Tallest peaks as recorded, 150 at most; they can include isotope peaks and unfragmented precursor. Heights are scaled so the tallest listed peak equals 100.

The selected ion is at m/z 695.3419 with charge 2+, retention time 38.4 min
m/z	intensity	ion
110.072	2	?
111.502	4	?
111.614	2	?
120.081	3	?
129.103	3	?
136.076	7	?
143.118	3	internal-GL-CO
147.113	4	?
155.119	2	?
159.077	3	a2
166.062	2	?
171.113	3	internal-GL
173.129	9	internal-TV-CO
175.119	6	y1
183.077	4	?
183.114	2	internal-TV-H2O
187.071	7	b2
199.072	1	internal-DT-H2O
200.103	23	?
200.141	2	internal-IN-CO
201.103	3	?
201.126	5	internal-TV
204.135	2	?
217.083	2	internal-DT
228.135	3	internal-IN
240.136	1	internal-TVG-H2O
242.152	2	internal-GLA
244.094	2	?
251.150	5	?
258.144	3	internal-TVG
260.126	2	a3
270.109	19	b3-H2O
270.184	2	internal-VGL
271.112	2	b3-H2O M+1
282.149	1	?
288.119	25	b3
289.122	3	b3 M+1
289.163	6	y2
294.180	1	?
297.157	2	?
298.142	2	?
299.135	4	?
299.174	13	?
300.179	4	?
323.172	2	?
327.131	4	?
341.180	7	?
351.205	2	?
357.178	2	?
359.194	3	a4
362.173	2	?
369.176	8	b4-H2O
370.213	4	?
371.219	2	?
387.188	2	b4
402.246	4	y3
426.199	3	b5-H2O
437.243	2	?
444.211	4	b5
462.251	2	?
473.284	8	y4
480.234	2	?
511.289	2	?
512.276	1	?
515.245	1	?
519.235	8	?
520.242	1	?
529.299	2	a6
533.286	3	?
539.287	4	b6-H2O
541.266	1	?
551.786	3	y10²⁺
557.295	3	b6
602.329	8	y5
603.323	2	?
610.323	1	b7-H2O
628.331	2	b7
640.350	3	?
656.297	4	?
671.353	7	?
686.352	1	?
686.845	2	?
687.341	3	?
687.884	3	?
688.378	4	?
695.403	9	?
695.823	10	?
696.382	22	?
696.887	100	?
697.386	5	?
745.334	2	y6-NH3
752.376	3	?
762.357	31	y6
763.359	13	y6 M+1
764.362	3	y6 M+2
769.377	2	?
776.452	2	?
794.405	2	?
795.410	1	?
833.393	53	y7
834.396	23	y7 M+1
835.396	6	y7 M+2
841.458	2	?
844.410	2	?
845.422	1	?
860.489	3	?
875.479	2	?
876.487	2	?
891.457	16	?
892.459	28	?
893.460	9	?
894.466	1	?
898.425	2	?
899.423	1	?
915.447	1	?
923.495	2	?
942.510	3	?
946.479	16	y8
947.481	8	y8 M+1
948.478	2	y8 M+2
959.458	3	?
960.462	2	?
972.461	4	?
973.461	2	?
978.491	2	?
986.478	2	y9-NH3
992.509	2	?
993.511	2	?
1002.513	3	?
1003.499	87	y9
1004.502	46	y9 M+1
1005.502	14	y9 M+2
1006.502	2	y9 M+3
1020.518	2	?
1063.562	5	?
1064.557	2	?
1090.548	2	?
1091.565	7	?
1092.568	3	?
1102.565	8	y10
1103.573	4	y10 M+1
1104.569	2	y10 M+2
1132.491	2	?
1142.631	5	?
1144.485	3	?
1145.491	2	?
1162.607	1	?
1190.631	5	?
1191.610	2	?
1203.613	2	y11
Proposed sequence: ADTVGLAC[+57.0215]EAINR (99%)
Monoisotopic mass: 1388.6718 Da; Precursor error: -1.8 ppm; Share of listed intensity explained: 51%; Taxon: Mus musculus; Residues whose order the peaks leave open: A1-D2
Likely also present: AQVAQPGGDTIFGK/2 at m/z 694.86, with y1 147.11, b2 200.10, y2 204.14, b3 299.17, y3 351.21, y8 794.41, y9 891.46, y11 1090.55

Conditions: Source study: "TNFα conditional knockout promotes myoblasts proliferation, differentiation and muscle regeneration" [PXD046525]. Taxon: Mus musculus. Sample conditions: material: primary myoblasts; genotype: floxed control (Tnf flox); time: 2 days differentiation; extract: cytoplasmic protein fraction. The peptides result from digestion with trypsin. Fragmentation: HCD; instrument: Orbitrap Exploris 480.